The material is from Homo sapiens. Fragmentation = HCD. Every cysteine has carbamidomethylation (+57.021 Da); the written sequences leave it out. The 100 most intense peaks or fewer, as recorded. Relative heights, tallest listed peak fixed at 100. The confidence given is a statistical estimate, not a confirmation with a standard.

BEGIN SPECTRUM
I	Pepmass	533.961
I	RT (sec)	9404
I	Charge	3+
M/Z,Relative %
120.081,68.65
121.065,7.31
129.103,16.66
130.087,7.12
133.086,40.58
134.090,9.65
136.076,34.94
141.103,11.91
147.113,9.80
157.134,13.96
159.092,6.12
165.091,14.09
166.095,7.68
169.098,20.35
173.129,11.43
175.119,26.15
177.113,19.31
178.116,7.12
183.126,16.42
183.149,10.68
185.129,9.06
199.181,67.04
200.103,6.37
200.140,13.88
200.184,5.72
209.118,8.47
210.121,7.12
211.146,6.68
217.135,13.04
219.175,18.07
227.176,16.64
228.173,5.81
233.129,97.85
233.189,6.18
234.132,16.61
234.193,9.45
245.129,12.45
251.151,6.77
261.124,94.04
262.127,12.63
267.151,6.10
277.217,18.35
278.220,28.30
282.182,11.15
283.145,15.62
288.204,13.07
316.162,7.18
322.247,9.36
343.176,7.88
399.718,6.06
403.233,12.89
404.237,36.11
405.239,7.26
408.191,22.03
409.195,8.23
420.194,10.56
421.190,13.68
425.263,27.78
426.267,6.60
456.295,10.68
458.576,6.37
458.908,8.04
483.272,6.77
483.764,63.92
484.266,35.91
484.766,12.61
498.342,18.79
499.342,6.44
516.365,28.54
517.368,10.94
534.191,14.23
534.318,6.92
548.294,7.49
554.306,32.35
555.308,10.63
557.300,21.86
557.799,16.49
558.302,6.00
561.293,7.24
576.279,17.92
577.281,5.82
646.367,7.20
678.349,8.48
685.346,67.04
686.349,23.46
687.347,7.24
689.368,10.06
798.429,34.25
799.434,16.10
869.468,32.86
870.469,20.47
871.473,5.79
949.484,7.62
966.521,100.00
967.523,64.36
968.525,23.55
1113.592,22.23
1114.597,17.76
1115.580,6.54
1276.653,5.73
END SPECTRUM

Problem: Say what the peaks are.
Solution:
mz,ion
175.119,y1
288.204,y2
425.263,y3
554.306,y4
685.346,y5
343.176,y5^2+
798.429,y6
399.718,y6^2+
869.468,y7
966.521,y8
483.764,y8^2+
1113.592,y9
557.300,y9^2+
1276.653,y10
458.576,y11^3+
227.176,b2
548.294,y9-H2O^2+
678.349,y11-H2O^2+
199.181,a2
141.103,int(PA-CO)
157.134,int(AI-CO)
169.098,int(PA)
183.149,int(LP-CO)
185.129,int(AI)
211.146,int(LP)
217.135,int(FP-CO)
233.129,int(PY-CO)
245.129,int(FP)
251.151,int(HL)
261.124,int(PY)
282.182,int(PAI)
408.191,int(PYF)
576.279,int(PYFPA)
689.368,int(PYFPAI)
120.081,imm(F)
136.076,imm(Y)
200.184,a2 isotope
234.132,int(PY-CO) isotope
262.127,int(PY) isotope
409.195,int(PYF) isotope
426.267,y3 isotope
458.908,y11^3+ isotope
484.266,y8^2+ isotope
484.766,y8^2+ 2nd isotope
555.308,y4 isotope
557.799,y9^2+ isotope
558.302,y9^2+ 2nd isotope
577.281,int(PYFPA) isotope
686.349,y5 isotope
687.347,y5 2nd isotope
799.434,y6 isotope
870.469,y7 isotope
871.473,y7 2nd isotope
967.523,y8 isotope
968.525,y8 2nd isotope
1114.597,y9 isotope

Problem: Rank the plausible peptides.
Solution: LLPYFPAIMEHLR
Match probability: 0.99